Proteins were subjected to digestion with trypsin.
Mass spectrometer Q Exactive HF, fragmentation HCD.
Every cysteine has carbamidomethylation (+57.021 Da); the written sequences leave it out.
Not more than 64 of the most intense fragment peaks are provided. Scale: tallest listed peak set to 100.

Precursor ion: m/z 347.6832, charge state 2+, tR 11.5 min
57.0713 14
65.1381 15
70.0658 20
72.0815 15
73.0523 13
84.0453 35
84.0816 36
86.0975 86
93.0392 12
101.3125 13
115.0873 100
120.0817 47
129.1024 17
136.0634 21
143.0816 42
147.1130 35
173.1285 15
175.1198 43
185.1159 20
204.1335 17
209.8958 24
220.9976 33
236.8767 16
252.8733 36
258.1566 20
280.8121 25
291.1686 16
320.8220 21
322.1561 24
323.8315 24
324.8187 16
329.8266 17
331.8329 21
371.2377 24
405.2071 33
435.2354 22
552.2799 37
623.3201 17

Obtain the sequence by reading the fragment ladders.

For the precursor at m/z 347.6832 in charge state 2+, the neutral mass is 693.352 Da.

y ions: C-terminus first, starting mass water plus a proton (19.018):
y1 147.1130: +128.0952 = K
y2 204.1335: +57.0205 = G
y3 291.1686: +87.0351 = S
y4 405.2071: +114.0385 = N
y5 552.2799: +147.0728 = F
y6 623.3201: +71.0402 = A
Last y -> MH+ (whole peptide): 71.04 = A

Assigned peptide AAFNSGK, theoretical mass 693.345 Da.

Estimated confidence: 0.99
Marked peaks:
m/z 147.1130: y1
m/z 204.1335: y2
m/z 291.1686: y3
m/z 405.2071: y4
m/z 552.2799: y5
m/z 623.3201: y6
m/z 143.0816: b2
m/z 129.1024: y1-H2O
m/z 115.0873: a2
m/z 84.0816: imm. K-NH3
m/z 120.0817: imm. F